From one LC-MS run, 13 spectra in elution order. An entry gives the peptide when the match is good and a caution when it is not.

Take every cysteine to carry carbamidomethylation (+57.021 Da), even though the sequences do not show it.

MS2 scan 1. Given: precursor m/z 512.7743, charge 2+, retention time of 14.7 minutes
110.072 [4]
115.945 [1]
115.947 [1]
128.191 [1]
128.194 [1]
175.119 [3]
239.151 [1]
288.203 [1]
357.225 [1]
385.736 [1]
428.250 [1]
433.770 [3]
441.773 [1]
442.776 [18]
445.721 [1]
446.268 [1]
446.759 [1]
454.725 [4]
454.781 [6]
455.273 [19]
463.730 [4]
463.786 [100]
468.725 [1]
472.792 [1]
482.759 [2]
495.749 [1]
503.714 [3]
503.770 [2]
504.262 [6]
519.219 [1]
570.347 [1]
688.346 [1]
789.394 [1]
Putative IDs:
- VRTGRS[+79.9663]IR - probable
Calculated monoisotopic mass: 1023.5339 Da; Mass error: +0.2 ppm; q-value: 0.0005; Observed mass: 1023.534 Da
Fragment assignments:
mz,ion
463.786,precursor-98^2
504.262,precursor-17^2
454.725,y7-17^2
175.119,y1
503.770,precursor-18^2
239.151,b2-17
288.203,y2
570.347,b5
357.225,b3

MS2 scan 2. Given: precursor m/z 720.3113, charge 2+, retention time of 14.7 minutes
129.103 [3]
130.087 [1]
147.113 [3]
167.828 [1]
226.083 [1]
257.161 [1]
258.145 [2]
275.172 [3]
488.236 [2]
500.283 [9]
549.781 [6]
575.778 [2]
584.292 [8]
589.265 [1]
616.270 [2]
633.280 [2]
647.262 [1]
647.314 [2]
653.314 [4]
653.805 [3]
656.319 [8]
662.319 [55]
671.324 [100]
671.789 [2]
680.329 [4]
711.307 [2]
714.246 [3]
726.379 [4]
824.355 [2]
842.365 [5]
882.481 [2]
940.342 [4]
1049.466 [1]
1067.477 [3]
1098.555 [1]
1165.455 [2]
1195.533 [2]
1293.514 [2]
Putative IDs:
- SSS[+79.9663]SERPEPQQK - secure
Calculated monoisotopic mass: 1438.6090 Da; Mass error: -0.6 ppm; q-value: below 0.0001; Source protein: SRSF protein kinase 2 (SRPK2, P78362); Species: Homo sapiens; Observed mass: 1438.608 Da
Fragment assignments:
mz,ion
671.324,precursor-98^2
500.283,y4
584.292,y10-98^2
549.781,y9^2
842.365,b8-98
940.342,b8
726.379,y6
147.113,y1
275.172,y2
1067.477,b10-98
129.103,y1-18
714.246,b6
258.145,y2-17
711.307,precursor-18^2
1165.455,b10
1195.533,b11-98
633.280,y10^2
1293.514,b11
616.270,b6-98
882.481,y7
1098.555,y9
130.087,y1-17
257.161,y2-18
647.262,b11^2

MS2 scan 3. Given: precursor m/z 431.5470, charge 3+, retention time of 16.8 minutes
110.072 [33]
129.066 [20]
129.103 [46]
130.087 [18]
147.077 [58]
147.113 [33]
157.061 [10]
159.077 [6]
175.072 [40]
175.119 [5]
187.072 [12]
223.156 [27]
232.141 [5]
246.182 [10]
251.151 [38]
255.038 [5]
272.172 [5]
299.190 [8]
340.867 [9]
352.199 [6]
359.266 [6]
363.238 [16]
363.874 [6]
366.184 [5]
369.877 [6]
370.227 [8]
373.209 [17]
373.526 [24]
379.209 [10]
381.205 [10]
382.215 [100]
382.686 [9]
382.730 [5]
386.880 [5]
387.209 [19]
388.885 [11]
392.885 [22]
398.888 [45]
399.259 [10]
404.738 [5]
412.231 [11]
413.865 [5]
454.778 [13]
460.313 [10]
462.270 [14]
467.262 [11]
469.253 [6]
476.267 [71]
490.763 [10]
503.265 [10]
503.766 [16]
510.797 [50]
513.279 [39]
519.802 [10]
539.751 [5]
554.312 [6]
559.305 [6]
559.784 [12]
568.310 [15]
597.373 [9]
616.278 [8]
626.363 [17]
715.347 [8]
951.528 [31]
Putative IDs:
- SSPT[+79.9663]DKHTLVK - secure
Calculated monoisotopic mass: 1291.6173 Da; Mass error: +1.4 ppm; Observed mass: 1291.619 Da
Fragment assignments:
mz,ion
147.077,a2
510.797,y9-98^2
129.103,y1-18
398.888,precursor-98^3
175.072,b2
147.113,y1
110.072,Imm-H
373.526,y9^3
130.087,y1-17
363.238,y6^2
462.270,y8-98^2
559.784,y9^2
246.182,y2
460.313,y4
157.061,b2-18
597.373,y5
299.190,y5^2
352.199,internal-HTL
554.312,y10-98^2
359.266,y3

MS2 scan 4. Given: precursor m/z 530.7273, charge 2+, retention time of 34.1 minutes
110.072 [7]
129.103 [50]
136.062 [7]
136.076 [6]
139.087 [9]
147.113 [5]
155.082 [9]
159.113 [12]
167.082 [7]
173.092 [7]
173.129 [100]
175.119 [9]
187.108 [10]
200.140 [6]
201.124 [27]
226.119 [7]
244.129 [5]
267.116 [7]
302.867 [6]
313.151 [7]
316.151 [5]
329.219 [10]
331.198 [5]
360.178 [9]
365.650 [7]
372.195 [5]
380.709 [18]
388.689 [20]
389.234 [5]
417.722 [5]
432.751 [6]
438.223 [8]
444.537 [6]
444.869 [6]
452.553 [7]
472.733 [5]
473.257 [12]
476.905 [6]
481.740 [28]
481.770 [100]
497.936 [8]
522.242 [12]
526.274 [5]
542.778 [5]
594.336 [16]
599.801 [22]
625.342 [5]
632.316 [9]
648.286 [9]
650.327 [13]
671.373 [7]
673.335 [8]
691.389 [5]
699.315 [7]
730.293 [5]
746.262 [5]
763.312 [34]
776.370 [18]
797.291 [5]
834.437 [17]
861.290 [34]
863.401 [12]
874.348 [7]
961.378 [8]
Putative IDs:
- VSGS[+79.9663]PSSGFR - favoured
- VSGSPSS[+79.9663]GFR - outside chance
- VSGSPS[+79.9663]SGFR - outside chance
Positional isomers that this scan does not fully resolve.
Source protein: Neurofilament medium polypeptide (NEFM, P07197); Species: Homo sapiens; Observed mass: 1059.440 Da
Fragment assignments for the first candidate:
mz,ion
481.740,precursor-98^2
388.689,y8-98^2
776.370,y8-98
650.327,y6
159.113,a2
863.401,y9-98
187.108,b2
360.178,y7-98^2
632.316,y6-18
175.119,y1
961.378,y9
874.348,y8
313.151,b4-98
226.119,b3-18
244.129,b3

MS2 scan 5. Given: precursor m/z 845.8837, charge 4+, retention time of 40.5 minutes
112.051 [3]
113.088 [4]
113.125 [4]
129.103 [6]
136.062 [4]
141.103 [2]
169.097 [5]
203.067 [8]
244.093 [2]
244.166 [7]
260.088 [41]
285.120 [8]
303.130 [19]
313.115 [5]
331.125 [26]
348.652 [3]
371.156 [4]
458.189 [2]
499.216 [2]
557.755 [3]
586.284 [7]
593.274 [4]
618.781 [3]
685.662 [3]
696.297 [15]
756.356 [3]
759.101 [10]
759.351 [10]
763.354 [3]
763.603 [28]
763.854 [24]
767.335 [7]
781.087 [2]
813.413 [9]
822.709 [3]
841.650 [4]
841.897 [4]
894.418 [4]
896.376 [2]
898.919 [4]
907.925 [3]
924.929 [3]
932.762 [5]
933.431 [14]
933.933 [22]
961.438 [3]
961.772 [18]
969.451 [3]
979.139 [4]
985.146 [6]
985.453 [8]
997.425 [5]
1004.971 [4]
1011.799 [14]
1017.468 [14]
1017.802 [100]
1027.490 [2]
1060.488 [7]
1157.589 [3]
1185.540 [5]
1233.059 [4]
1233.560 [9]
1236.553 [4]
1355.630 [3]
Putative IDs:
- SDGAPASDSKPGSSEAAPSSKETPAATEAPSST[+79.9663]PK - uncertain
- SDGAPASDSKPGSSEAAPSSKETPAATEAPSS[+79.9663]TPK - outside chance
- SDGAPASDSKPGSSEAAPSSKETPAATEAPS[+79.9663]STPK - outside chance
Positional isomers that this scan does not fully resolve.
Source protein: Brain acid soluble protein 1 (BASP1, P80723); Species: Homo sapiens; Observed mass: 3379.506 Da
Fragment assignments for the first candidate:
mz,ion
260.088,b3
331.125,b4
933.933,y18^2 13C
303.130,a4
696.297,y6
1017.468,y31^3
933.431,y18^2
1233.560,y25^2 13C
203.067,b2
244.166,y2
767.335,y7
586.284,internal-PASDSK
129.103,y1-18
313.115,b4-18
997.425,y9
371.156,internal-PASD
1236.553,y12
1233.059,y25^2
348.652,y6^2
961.438,y29^3
618.781,y12^2
499.216,b6
896.376,y8
244.093,internal-DGA
458.189,internal-PASDS

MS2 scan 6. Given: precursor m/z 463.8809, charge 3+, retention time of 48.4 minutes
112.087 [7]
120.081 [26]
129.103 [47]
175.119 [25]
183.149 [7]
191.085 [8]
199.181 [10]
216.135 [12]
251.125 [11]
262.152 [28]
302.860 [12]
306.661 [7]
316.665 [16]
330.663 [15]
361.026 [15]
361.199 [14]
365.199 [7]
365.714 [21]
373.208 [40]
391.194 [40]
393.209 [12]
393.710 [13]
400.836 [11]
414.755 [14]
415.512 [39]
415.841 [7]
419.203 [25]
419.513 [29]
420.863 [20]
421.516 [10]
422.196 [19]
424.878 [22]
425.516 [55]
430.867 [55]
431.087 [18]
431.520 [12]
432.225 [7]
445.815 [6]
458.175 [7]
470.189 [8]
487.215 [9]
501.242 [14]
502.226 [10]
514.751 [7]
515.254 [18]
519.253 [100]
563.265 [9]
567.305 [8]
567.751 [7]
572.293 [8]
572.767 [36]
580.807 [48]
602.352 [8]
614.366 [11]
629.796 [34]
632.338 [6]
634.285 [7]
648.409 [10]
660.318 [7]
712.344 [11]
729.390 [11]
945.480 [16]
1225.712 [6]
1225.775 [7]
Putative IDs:
- MSKFS[+79.9663]PIQESR - secure
Calculated monoisotopic mass: 1388.6160 Da; Mass error: +3.5 ppm; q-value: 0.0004; Source protein: Protein piccolo (PCLO, Q9Y6V0); Species: Homo sapiens; Observed mass: 1388.621 Da
Fragment assignments:
mz,ion
519.253,y4
580.807,y10-98^2
391.194,y3
629.796,y10^2
262.152,y2
120.081,Imm-F
175.119,y1
945.480,y8-98
330.663,b6-98^2
501.242,y4-18
251.125,y4-18^2
729.390,y6
502.226,y4-17
563.265,b5-98
191.085,a2
365.199,y6^2
660.318,b6-98
112.087,Imm-R-17
632.338,y5

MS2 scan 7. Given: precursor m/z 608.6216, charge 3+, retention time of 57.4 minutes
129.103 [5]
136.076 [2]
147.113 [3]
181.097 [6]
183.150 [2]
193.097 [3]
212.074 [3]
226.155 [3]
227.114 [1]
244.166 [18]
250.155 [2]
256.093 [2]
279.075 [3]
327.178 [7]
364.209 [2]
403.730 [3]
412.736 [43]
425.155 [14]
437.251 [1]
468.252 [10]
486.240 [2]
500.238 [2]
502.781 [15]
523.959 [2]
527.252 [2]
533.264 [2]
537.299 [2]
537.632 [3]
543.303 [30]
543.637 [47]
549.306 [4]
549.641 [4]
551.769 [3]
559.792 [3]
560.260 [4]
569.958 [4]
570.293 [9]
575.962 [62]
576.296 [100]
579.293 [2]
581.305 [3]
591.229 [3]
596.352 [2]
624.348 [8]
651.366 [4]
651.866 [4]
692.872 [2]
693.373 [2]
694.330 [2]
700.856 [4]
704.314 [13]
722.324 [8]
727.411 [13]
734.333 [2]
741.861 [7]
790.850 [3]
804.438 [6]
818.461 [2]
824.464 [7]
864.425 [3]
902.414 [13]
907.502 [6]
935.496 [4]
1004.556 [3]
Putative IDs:
- SRT[+79.9663]PSLPT[+79.9663]PPTREPK - uncertain
- S[+79.9663]RTPSLPT[+79.9663]PPTREPK - uncertain
Positional isomers that this scan does not fully resolve.
Source protein: Microtubule-associated protein tau (MAPT, P10636); Species: Homo sapiens; Observed mass: 1822.843 Da
Fragment assignments for the first candidate:
mz,ion
576.296,precursor-98^3 13C
575.962,precursor-98^3
412.736,y7^2
244.166,y2
502.781,y9-98^2
425.155,b3
727.411,y6
902.414,b8-98
704.314,b6-18
722.324,b6
624.348,b6-98
824.464,y7
327.178,b3-98
741.861,b13-98^2
907.502,y8-98
129.103,y1-18
651.866,y12-98^2 13C
651.366,y12-98^2
591.229,b5-18
790.850,b13^2
551.769,y9^2
1004.556,y9-98
581.305,internal-PPTRE
403.730,y7-18^2
147.113,y1
226.155,y2-18
279.075,internal-T[+79.9663]P
364.209,y6^2
694.330,a6
500.238,b9-98^2
227.114,b2-17

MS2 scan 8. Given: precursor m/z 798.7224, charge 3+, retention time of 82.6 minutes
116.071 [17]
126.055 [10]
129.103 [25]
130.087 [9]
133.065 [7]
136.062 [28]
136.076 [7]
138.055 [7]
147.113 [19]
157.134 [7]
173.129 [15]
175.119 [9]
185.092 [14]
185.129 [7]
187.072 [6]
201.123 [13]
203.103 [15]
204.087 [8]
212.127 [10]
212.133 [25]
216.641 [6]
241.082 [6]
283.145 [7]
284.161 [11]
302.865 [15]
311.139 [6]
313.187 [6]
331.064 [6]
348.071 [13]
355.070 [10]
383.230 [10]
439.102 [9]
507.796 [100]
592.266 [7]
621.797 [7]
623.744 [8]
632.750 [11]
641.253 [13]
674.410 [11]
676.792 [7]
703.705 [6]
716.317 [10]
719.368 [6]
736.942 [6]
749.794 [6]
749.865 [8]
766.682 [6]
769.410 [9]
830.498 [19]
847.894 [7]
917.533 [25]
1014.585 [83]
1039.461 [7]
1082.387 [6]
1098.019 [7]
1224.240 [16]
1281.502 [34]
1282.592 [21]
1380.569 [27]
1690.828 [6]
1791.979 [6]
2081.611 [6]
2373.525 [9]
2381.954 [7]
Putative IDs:
- VTTVASHTS[+79.9663]DSDVPSGVTEVVVK - outside chance
- VTT[+79.9663]VASHTSDSDVPSGVTEVVVK - outside chance
- VTTVAS[+79.9663]HTSDSDVPSGVTEVVVK - outside chance
- VTTVASHTSDS[+79.9663]DVPSGVTEVVVK - outside chance
Positional isomers that this scan does not fully resolve.
Observed mass: 2393.145 Da
Fragment assignments for the first candidate:
mz,ion
507.796,y10^2
1014.585,y10
1281.502,b12
1380.569,b13
917.533,y9
129.103,y1-18
1282.592,b13-98
830.498,y8
147.113,y1
203.103,internal-TT
173.129,y3^2
185.092,internal-PS
201.123,b2
641.253,b12^2
674.410,y6
284.161,b3-18
383.230,b4-18
130.087,y1-17
592.266,b12-98^2

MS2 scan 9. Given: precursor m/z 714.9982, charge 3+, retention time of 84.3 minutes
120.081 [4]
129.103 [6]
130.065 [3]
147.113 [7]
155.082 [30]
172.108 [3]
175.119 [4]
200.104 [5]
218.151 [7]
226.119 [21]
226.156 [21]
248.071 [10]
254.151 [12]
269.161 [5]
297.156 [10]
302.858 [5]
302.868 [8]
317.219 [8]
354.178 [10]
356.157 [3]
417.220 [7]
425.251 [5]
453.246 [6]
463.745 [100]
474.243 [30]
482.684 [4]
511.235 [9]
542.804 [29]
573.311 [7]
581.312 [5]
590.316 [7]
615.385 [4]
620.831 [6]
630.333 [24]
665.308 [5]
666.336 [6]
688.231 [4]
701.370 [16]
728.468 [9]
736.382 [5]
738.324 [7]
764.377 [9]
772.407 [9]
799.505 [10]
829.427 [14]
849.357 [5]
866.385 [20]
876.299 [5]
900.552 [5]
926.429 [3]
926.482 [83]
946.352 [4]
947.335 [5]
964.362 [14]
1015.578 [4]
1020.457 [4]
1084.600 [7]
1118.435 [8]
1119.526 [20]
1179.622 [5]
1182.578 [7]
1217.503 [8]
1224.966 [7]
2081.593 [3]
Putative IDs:
- QSGT[+79.9663]PPGMGAPGVPGAAGVGGAGGR - probable
- QS[+79.9663]GTPPGMGAPGVPGAAGVGGAGGR - outside chance
Positional isomers that this scan does not fully resolve.
Calculated monoisotopic mass: 2141.9678 Da; Mass error: +2.3 ppm; Source protein: RAB11-binding protein RELCH (RELCH, Q9P260); Species: Homo sapiens; Observed mass: 2141.973 Da
Fragment assignments for the first candidate:
mz,ion
463.745,y12^2
926.482,y12
474.243,y6
155.082,internal-PG
630.333,y8
226.119,internal-GAP
1119.526,b13-98
866.385,b10-98
701.370,y9
964.362,b10
829.427,y11
254.151,internal-PGV
297.156,internal-PGAA
354.178,internal-PGAAG
511.235,internal-PPGMGA
772.407,y10
1217.503,b13
1118.435,b12
417.220,y5
738.324,b8-98
573.311,y7
590.316,y15^2
453.246,internal-PGAAGV
947.335,b10-17
1179.622,y15
876.299,b9-17
200.104,internal-GAA
688.231,b7-17
946.352,b10-18
175.119,y1
1020.457,b12-98
356.157,b4-98

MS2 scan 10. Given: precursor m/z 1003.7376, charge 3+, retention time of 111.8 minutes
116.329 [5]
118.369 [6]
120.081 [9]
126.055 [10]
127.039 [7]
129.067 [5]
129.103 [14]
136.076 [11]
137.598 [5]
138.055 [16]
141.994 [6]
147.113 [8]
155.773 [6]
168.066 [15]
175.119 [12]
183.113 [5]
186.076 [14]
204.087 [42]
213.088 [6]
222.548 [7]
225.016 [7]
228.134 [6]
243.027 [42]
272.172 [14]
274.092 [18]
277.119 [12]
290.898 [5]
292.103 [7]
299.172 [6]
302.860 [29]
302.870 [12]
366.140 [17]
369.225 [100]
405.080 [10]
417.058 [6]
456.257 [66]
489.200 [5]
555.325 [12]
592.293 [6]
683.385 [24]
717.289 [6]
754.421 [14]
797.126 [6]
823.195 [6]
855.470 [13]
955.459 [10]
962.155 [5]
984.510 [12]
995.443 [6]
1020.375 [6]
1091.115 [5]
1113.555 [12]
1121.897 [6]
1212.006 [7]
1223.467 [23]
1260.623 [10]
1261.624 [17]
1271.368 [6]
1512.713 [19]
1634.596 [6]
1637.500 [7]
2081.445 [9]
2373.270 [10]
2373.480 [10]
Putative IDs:
- S[+79.9663]TDSSQQCSSEDEDIFEETAQVSPPR - outside chance
- STDS[+79.9663]SQQCSSEDEDIFEETAQVSPPR - outside chance
- STDSS[+79.9663]QQCSSEDEDIFEETAQVSPPR - outside chance
- ST[+79.9663]DSSQQCSSEDEDIFEETAQVSPPR - outside chance
Positional isomers that this scan does not fully resolve.
Observed mass: 3008.191 Da
Fragment assignments for the first candidate:
mz,ion
369.225,y3
456.257,y4
683.385,y6
272.172,y2
754.421,y7
855.470,y8
555.325,y5
1113.555,y10
175.119,y1
984.510,y9
1260.623,y11
120.081,Imm-F
299.172,internal-AQV

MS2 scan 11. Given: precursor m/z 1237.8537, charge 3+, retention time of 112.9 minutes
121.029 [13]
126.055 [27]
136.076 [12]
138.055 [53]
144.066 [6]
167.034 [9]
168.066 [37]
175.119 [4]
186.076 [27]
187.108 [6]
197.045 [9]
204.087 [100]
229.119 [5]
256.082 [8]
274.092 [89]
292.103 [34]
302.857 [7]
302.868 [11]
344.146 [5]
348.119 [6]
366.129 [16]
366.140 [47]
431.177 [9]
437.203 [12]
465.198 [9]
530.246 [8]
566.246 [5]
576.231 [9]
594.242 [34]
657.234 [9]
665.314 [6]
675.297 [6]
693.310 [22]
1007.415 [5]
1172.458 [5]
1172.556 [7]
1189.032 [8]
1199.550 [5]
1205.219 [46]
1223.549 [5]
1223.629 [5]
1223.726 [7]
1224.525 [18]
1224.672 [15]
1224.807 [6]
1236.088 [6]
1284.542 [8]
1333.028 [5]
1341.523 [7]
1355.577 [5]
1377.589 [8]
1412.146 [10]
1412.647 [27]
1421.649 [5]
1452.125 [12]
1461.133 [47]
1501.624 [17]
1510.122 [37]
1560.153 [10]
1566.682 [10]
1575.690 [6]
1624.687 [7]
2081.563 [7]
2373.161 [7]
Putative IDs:
- YSDVEVPASVTGYSFASDGDSGTCS[+79.9663]PLRHS[+79.9663]FQK - outside chance
- YSDVEVPASVTGYSFASDGDS[+79.9663]GTCSPLRHS[+79.9663]FQK - outside chance
- YSDVEVPASVTGYSFASDGDSGT[+79.9663]CSPLRHS[+79.9663]FQK - outside chance
Positional isomers that this scan does not fully resolve.
Observed mass: 3710.539 Da
Fragment assignments for the first candidate:
mz,ion
1461.133,y27-98^2
1510.122,y27^2
594.242,b5
693.310,b6
366.129,b3
136.076,Imm-Y
437.203,a4
1566.682,y13-98
465.198,b4
431.177,internal-SDVE
576.231,b5-18
675.297,b6-18
348.119,b3-18
665.314,a6
1172.458,y20^2
344.146,internal-DVE
1333.028,y23^2
566.246,a5

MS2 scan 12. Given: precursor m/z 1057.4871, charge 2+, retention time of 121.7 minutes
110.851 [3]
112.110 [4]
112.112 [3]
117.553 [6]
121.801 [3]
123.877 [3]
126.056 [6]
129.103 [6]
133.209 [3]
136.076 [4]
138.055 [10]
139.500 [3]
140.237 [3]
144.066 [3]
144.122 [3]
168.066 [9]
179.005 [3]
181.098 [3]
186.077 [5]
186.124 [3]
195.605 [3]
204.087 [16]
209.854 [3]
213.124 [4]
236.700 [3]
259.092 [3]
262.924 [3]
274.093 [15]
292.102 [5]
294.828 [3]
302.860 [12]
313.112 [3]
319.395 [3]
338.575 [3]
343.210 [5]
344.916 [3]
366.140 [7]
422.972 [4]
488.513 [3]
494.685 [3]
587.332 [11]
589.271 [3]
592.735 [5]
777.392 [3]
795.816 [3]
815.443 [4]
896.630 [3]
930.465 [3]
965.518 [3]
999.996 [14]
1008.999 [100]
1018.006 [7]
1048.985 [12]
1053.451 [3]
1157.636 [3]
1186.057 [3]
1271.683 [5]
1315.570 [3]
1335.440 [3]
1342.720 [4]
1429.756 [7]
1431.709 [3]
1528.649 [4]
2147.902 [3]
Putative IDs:
- KGSMS[+79.9663]DSANILDEVPFPAR - outside chance
- KGSMSDS[+79.9663]ANILDEVPFPAR - outside chance
- KGS[+79.9663]MSDSANILDEVPFPAR - outside chance
Positional isomers that this scan does not fully resolve.
Source protein: Membrane protein MLC1 (MLC1, Q15049); Species: Homo sapiens; Observed mass: 2112.960 Da
Fragment assignments for the first candidate:
mz,ion
587.332,y5
343.210,y3
815.443,y7
186.124,b2
930.465,y8

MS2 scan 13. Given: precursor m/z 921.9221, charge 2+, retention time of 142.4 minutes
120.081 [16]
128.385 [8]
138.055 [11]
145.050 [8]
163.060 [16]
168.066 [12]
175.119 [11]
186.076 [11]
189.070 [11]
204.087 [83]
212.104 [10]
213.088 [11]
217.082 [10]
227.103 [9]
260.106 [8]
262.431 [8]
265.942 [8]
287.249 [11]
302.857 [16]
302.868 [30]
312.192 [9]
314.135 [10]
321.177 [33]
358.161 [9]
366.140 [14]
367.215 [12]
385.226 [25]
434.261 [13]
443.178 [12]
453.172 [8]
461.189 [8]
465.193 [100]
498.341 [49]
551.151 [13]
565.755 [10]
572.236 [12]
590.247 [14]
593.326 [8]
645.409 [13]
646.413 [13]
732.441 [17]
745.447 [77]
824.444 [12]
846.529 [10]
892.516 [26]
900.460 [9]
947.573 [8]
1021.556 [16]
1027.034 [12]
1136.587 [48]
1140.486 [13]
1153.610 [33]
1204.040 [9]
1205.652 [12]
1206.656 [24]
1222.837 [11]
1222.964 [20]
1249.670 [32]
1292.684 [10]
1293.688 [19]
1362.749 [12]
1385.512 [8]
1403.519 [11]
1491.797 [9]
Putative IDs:
- [-17.0265]-QGSNT[+79.9663]SGSDTLSFPLLR - favoured
- [-17.0265]-QGS[+79.9663]NTSGSDTLSFPLLR - outside chance
Positional isomers that this scan does not fully resolve.
Source protein: Ankyrin repeat and IBR domain-containing protein 1 (ANKIB1, Q9P2G1); Species: Homo sapiens; Observed mass: 1841.830 Da
Fragment assignments for the first candidate:
mz,ion
498.341,y4
732.441,y6
120.081,Imm-F
551.151,b5
645.409,y5
1205.652,y11
175.119,y1
1292.684,y12
453.172,b5-98

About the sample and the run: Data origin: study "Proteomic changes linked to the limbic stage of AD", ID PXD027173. Derived from Homo sapiens. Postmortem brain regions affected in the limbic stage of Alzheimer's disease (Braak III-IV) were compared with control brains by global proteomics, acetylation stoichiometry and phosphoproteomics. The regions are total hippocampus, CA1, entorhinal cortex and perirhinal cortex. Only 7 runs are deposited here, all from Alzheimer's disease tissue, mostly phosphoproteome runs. The sample: material: brain tissue, entorhinal cortex; clinical group: Alzheimer's disease (Braak stage III-IV); extract: Fe(III)-IMAC phosphopeptide enrichment. Digestion: trypsin. Instrument = Q Exactive HF; fragmentation = HCD.